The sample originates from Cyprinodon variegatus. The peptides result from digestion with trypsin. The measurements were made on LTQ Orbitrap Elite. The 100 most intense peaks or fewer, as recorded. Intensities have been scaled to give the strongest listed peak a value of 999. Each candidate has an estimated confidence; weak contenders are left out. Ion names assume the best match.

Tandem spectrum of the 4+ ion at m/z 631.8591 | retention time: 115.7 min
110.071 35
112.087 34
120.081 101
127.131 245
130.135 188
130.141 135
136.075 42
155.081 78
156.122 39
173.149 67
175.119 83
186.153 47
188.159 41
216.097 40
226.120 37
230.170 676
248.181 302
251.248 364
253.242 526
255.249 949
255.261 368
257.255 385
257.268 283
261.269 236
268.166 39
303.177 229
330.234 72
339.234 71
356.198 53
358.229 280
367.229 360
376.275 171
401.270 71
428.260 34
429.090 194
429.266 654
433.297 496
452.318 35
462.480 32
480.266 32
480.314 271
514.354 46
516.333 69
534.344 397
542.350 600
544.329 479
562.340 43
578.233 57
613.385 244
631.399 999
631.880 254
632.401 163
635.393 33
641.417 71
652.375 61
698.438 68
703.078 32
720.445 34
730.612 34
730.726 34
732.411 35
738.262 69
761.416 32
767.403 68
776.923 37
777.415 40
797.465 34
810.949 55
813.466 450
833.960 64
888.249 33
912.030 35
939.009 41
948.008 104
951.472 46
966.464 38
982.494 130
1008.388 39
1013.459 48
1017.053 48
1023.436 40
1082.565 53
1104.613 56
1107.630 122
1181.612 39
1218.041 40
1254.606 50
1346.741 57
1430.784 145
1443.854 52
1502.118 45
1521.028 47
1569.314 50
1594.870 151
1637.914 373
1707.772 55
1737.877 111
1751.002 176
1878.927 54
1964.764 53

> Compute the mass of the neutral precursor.
2523.407 Da; that is (m/z − 1.00728) times 4.

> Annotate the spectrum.
376.275,y1 +K[TMT6plex]
433.297,y2 +G
534.344,y3 +T
428.260,y10^3
358.229,b1 +[TMT6plex]-Q
429.266,b2 +A
542.350,b3 +I
641.417,b4 +V
698.438,b5 +G
813.466,b6 +D
776.923,b13^2
516.333,y3-H2O
613.385,y4-H2O
1594.870,y13-H2O
939.009,b16-NH3^2
330.234,a1
401.270,a2
514.354,a3
268.166,int PGL
112.087,immonium R-NH3
230.170,whole tag
127.131,reporter
130.135,reporter
130.141,reporter

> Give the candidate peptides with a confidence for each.
1) [TMT6plex]-QAIVGDVNTDRPGLLDPTGK[TMT6plex]	0.99

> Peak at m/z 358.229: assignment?
Ion b1 is the peak at m/z 358.229: the first residue (Q), charge 1+.

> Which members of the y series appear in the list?
y1, y2, y3 and y10.